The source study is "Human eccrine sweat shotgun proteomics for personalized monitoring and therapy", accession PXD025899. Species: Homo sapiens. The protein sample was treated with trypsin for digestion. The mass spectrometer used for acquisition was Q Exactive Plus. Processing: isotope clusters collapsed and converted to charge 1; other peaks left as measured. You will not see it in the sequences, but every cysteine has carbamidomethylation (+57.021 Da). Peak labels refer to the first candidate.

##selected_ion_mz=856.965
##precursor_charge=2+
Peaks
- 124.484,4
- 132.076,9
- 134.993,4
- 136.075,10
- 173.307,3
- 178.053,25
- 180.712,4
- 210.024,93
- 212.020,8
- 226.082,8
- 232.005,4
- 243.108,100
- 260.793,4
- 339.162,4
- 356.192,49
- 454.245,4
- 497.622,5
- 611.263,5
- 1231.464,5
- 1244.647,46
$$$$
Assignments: y(11) = 1244.647, b(2) +NQ = 243.108, b(3) +I = 356.192, b(2)-NH3 = 226.082, b(3)-NH3 = 339.162
Top hit: NQIIPTAEETWLGLK
Certainty: 60%
Close rivals: other, probability 40%
Observed mass: 1711.915 Da